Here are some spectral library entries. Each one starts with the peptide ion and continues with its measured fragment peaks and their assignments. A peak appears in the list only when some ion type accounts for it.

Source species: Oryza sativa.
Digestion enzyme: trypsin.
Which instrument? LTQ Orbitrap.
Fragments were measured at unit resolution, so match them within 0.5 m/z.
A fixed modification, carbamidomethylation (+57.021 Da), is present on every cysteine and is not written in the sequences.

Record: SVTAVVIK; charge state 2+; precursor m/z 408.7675
1) 147.2 : 33 y(1)
2) 159.2 : 145 a(2)
3) 187.2 : 119 b(2)
4) 399.6 : 999 precursor-H2O++
5) 458.2 : 26 b(5)
6) 630.5 : 576 y(6)
Posterior probability: 99%

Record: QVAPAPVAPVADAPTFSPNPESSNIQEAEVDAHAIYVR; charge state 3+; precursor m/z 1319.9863
1) 450.2 : 39 b(5)-NH3
2) 621.5 : 37 y(5)
3) 829.6 : 73 y(7)
4) 1043.6 : 42 y(9)
5) 1064.8 : 65 y(19)++
6) 1098.6 : 62 b(12)-H2O
7) 1116.3 : 97 b(23)++
8) 1170.0 : 106 y(21)++
9) 1173.1 : 35 b(24)++
10) 1213.5 : 255 y(22)++
11) 1220.7 : 830 y(35)+++ or b(25)-H2O++
12) 1244.4 : 702 y(36)+++
13) 1386.2 : 373 y(25)++
14) 1421.6 : 360 y(26)++
15) 1479.1 : 84 y(27)++
16) 1514.4 : 119 y(28)++
17) 1564.3 : 23 y(29)++
18) 1612.9 : 999 y(30)++
19) 1648.6 : 736 y(31)++
20) 1697.9 : 52 y(32)++
21) 1727.9 : 74 y(15)
22) 1746.3 : 562 y(33)++
23) 1830.7 : 542 y(35)++
24) 1866.3 : 110 y(36)++
Posterior probability: 99%